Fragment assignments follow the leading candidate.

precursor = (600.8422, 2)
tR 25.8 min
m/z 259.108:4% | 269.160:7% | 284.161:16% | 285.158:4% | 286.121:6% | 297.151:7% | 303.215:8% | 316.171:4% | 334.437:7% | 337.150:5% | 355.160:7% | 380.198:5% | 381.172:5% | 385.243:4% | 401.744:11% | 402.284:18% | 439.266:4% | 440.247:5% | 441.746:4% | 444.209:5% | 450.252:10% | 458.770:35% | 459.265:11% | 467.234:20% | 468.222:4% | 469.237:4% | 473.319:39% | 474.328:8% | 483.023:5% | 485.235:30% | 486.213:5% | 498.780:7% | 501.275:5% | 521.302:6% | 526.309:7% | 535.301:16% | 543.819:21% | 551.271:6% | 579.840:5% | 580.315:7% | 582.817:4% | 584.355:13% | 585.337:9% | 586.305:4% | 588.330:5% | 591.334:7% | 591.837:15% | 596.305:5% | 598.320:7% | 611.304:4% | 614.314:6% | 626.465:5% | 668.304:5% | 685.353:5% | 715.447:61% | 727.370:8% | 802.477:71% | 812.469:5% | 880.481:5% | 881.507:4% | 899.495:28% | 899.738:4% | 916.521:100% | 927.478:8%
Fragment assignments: 303.22 = y2, 402.28 = y3, 473.32 = y4, 715.45 = y6, 802.48 = y7, 401.74 = y7^2+, 916.52 = y8, 458.77 = y8^2+, 543.82 = y10^2+, 285.16 = b3, 584.36 = y5-H2O, 585.34 = y5-NH3, 899.50 = y8-NH3, 450.25 = y8-NH3^2+, 535.30 = y10-NH3^2+, 468.22 = b5-H2O, 591.84 = p-H2O^2+, 444.21 = internal NSLE
Sequence: [Carbamyl]-AGLNSLEAVKR, probability 0.90
PTMs: carbamylation on the N-terminus
Chemical formula: C50H89N17O17
Mass error: +6.3 ppm
Matched intensity: 60%
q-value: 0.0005
Species: Ovis aries
Order not fixed by the main ion series: G2-L3, L6-E7, K10-R11

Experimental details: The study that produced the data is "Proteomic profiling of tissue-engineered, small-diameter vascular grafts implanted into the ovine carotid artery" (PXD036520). Sample organism: Ovis aries. Protease for the digest: trypsin. Spectrometer: timsTOF Pro.